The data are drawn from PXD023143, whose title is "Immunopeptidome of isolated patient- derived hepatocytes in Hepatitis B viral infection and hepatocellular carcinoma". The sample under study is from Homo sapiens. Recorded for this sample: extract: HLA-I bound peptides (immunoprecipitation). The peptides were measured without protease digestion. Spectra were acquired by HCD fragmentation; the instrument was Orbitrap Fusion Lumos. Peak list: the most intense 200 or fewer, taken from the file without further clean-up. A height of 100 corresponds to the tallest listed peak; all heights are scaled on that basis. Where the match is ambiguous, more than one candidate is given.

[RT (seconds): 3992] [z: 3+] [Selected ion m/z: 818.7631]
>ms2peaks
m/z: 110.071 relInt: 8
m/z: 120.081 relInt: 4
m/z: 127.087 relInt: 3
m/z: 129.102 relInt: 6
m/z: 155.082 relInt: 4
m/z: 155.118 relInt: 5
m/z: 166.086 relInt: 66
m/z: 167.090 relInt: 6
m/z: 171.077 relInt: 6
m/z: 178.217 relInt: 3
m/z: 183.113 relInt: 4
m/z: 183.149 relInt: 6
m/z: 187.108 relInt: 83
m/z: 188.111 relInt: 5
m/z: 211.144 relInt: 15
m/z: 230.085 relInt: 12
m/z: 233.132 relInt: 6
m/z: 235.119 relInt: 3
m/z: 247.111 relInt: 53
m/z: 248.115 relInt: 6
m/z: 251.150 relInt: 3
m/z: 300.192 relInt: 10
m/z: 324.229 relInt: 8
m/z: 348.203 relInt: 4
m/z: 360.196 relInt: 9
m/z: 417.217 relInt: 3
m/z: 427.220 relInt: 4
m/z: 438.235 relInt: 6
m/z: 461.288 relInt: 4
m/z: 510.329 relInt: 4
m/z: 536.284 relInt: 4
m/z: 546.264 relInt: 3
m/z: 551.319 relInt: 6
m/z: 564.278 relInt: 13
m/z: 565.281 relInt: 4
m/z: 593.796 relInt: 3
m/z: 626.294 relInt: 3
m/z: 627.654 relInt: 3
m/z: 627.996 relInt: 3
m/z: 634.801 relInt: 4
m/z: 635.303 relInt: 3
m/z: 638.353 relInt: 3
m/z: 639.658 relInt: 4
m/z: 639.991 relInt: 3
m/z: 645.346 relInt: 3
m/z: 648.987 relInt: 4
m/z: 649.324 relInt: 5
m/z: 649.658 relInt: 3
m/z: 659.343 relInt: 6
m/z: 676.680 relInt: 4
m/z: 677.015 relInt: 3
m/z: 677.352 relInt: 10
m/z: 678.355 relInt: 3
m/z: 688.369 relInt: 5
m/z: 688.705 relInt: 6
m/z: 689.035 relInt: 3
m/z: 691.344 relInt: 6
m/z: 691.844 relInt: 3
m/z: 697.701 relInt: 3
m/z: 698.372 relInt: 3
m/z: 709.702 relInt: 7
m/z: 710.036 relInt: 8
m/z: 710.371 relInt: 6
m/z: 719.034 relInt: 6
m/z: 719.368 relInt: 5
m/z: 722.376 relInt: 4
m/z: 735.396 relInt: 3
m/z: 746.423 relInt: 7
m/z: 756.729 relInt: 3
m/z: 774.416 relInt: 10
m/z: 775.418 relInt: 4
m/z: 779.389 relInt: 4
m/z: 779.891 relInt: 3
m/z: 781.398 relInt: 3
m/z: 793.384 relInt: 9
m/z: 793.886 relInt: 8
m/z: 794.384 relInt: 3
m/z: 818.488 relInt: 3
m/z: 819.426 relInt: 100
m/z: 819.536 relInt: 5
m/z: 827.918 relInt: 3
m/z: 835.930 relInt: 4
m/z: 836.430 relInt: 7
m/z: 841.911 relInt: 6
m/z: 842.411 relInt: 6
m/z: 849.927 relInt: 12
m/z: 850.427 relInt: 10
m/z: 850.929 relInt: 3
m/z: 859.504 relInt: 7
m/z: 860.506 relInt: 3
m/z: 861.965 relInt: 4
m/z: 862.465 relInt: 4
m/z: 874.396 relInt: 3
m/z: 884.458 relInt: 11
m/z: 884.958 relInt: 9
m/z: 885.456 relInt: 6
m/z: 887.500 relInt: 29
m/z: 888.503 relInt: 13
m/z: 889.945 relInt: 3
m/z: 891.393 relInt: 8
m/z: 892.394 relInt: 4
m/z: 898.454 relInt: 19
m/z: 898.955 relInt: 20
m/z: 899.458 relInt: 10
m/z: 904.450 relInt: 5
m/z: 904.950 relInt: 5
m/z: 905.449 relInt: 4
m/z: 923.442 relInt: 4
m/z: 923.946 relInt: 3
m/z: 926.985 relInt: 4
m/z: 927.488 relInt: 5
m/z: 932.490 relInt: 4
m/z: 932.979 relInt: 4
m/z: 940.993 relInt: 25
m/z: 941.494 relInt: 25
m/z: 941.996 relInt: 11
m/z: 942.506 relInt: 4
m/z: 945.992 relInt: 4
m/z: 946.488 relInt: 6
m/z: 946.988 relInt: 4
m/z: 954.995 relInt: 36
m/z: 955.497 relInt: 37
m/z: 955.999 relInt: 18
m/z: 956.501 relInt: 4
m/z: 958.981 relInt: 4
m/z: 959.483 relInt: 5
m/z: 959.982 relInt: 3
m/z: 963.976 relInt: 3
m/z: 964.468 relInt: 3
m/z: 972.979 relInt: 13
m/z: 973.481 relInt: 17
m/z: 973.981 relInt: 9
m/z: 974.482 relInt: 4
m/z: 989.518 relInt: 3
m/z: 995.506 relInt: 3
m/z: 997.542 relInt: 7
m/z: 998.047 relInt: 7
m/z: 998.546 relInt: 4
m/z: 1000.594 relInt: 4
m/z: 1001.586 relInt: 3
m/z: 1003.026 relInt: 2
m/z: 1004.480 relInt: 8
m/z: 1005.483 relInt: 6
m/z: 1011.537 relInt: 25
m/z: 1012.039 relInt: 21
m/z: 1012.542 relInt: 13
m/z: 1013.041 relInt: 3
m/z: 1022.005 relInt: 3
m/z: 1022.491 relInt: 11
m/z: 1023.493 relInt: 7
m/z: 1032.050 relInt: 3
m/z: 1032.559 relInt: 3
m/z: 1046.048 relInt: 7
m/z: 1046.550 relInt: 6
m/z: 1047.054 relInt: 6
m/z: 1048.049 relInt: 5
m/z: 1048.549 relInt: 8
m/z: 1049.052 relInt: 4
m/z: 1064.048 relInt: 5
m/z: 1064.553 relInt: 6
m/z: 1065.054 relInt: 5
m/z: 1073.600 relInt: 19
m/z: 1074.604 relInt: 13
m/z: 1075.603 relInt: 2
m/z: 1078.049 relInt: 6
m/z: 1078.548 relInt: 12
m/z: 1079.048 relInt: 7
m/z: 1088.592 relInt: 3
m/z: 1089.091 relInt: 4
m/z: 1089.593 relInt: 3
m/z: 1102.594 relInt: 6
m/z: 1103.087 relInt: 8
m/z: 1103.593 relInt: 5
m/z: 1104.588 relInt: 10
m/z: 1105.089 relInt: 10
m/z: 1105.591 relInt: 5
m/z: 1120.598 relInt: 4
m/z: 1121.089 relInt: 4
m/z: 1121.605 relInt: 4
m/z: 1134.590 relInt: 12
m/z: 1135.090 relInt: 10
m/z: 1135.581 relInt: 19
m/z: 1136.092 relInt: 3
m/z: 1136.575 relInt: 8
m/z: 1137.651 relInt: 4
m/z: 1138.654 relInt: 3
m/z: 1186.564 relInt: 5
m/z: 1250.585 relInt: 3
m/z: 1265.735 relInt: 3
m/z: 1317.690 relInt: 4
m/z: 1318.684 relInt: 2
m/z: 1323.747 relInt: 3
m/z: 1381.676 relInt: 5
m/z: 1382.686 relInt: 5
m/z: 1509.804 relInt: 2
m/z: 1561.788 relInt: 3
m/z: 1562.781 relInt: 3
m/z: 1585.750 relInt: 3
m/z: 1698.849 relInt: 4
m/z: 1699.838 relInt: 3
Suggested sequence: VM[+15.9949]IGENVDEKHLPTLDHPIIPA (confidence 0.99)
Modified residues: oxidation on M2
Elemental formula: C109H176N28O34S
Calculated mass: 2453.2624 Da
Matched intensity: 27%
Protein match: Carbamoyl-phosphate synthase [ammonia], mitochondrial (CPS1, P31327)
Protein positions: 1282-1303
Stretches of unproven order: V1-M2, N6-D8, E9-K10, P13-D16, P18-I19, P21-A22
Peak labels: 187.108: y2, 247.111: b2, 1073.600: y10, 973.481: b17++ 13C, 1074.604: y10 13C, 564.278: internal PTLDH, 972.979: b17++, 1078.548: b19++ 13C, 1134.590: b20++, 1105.089: y20++ 13C, 1135.090: b20++ 13C, 1104.588: y20++, 300.192: y3, 360.196: b3, 973.981: b17++ 13C2, 324.229: internal PII, 110.071: H immonium, 1079.048: b19++ 13C2, 691.344: b12++, 1078.049: b19++, 248.115: b2 13C, 188.111: y2 13C, 1105.591: y20++ 13C2, 904.950: b16++ 13C, 1381.676: b12, 904.450: b16++, 1382.686: b12 13C, 634.801: b11++, 974.482: b17++ 13C3, 510.329: y5, 905.449: b16++ 13C2, 461.288: internal HPII, 183.113: b2-CH4SO, 348.203: internal HLP, 427.220: internal PTLD, 565.281: internal PTLDH 13C, 874.396: b8, 691.844: b12++ 13C, 626.294: b11-NH3++, 1250.585: b11-H2O, 1323.747: y12, 417.217: b4, 963.976: b17-H2O++, 635.303: b11++ 13C, 546.264: b5, 1075.603: y10 13C2